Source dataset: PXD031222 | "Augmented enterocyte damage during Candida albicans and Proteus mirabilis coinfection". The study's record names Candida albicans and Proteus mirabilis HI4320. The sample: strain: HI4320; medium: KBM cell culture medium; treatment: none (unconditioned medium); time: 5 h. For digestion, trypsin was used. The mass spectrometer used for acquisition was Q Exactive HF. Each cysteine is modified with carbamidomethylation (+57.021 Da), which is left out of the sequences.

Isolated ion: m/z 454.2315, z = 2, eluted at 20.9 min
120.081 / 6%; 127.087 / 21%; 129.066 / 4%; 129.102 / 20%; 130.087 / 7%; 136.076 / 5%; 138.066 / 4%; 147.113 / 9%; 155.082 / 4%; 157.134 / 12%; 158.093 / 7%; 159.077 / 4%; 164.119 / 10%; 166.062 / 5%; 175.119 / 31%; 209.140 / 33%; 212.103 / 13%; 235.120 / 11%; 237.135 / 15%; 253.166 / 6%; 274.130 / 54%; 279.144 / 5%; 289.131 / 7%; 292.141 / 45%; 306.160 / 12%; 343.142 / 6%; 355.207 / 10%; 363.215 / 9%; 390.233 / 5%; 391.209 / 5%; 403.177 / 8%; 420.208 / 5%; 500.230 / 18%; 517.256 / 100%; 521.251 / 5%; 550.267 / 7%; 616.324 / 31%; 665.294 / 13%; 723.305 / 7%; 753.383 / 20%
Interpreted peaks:
  127.087 a2
  155.082 b2
  158.093 y1-NH3
  175.119 y1
  209.140 int HV-CO
  212.103 int PN
  235.120 int PH
  237.135 int HV
  274.130 b3-H2O
  289.131 y2-NH3
  292.141 b3
  306.160 y2
  343.142 int PNM
  363.215 a4
  391.209 b4
  403.177 y3-NH3
  500.230 y4-NH3
  517.256 y4
  616.324 y5
  753.383 y6
ID: GPHVPNMR
Estimated confidence: confident, 99%
Lower-ranked matches: none
Molecular formula: C38H62N14O10S
Explained intensity: 75%
Bond coverage: 5 of 7
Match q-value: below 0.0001
Residues whose order the peaks leave open: G1-P2, P5-N6